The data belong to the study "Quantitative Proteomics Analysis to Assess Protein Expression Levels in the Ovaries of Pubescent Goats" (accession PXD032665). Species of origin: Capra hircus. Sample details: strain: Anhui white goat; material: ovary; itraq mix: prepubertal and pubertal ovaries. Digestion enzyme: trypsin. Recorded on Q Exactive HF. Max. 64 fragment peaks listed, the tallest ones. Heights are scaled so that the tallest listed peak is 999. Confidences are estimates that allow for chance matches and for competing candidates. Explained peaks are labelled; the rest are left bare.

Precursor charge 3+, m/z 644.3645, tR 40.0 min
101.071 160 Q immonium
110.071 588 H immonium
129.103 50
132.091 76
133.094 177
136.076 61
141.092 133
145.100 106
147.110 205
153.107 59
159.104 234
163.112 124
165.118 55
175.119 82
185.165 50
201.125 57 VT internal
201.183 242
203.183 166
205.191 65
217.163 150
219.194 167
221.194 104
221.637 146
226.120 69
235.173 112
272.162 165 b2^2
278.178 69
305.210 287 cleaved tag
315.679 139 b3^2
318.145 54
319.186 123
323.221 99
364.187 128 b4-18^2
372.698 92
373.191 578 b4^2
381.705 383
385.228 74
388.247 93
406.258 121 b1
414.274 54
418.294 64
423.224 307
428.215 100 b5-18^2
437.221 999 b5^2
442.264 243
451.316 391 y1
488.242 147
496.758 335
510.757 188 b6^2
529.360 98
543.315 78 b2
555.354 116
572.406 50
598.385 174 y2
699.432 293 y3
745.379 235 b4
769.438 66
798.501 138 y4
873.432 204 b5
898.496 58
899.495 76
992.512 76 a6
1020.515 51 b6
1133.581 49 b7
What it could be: {"[iTRAQ8plex]-THSDQFLVTFK[iTRAQ8plex]": "near certain, 99%"}
Mods: an iTRAQ 8-plex tag on the N-terminus and an iTRAQ 8-plex tag on K11; Theoretical neutral mass: 1930.0774 Da; Share of listed intensity explained: 50%; Bond coverage: 10 of 10